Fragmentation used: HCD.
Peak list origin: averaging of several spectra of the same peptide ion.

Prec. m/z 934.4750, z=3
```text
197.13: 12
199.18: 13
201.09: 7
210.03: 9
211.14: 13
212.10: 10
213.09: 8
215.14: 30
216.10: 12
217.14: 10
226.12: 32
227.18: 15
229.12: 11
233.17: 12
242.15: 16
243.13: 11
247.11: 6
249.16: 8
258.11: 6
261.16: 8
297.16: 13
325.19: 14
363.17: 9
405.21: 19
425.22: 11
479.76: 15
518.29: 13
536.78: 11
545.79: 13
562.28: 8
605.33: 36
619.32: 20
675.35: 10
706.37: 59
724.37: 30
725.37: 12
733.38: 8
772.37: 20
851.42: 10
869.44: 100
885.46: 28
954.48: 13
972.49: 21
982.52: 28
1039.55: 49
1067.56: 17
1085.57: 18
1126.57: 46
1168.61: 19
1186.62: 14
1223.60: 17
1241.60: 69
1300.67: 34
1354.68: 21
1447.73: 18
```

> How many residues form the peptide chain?
Its length is 25 residues.

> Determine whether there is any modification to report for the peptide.
Yes. On the peptide: cyclisation to pyroglutamate on Q1.

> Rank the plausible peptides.
Q(pyro)VPQAQHISLTNFLDSGLYTSLTER, 99%

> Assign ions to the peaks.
[(197.13, "VP internal"), (215.14, "LT internal"), (216.10, "TN internal"), (226.12, "PQ internal"), (229.12, "LD internal"), (233.17, "FL-CO internal"), (261.16, "FL internal"), (297.16, "PQA internal"), (325.19, "VPQ internal"), (363.17, "TNF internal"), (405.21, "y3"), (425.22, "PQAQ internal"), (518.29, "y4"), (562.28, "PQAQH internal"), (605.33, "y5"), (675.35, "PQAQHI internal"), (706.37, "y6"), (724.37, "b13(2+)"), (772.37, "b7"), (869.44, "y7"), (885.46, "b8"), (954.48, "b9-H2O"), (972.49, "b9"), (982.52, "y8"), (1039.55, "y9"), (1067.56, "b10-H2O"), (1085.57, "b10"), (1126.57, "y10"), (1168.61, "b11-H2O"), (1186.62, "b11"), (1241.60, "y11"), (1300.67, "b12"), (1354.68, "y12"), (1447.73, "b13")]